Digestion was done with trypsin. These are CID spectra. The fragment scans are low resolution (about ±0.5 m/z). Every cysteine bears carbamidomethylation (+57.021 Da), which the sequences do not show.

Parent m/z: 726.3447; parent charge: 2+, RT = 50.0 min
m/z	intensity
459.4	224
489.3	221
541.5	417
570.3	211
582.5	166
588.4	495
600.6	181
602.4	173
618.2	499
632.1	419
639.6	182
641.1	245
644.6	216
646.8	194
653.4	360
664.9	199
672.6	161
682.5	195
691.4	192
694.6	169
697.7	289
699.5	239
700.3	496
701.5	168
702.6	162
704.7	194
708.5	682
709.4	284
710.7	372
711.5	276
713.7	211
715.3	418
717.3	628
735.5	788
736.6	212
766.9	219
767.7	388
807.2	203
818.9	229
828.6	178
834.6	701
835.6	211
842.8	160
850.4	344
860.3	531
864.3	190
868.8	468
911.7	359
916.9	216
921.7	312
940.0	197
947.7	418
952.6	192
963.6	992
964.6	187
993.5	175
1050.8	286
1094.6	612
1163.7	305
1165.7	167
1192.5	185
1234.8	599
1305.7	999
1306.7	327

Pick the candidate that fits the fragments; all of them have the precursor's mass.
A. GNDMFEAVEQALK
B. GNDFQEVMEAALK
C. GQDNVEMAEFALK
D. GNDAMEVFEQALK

D

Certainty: confident
Assignments: 459.4: y4, 588.4: y5, 735.5: y6, 834.6: y7, 963.6: y8, 1094.6: y9, 1165.7: y10, 641.1: y11(2+), 489.3: b5, 618.2: b6, 864.3: b8, 993.5: b9, 1192.5: b11, 1305.7: b12, 736.6: y6 isotope, 835.6: y7 isotope, 964.6: y8 isotope, 1306.7: b12 isotope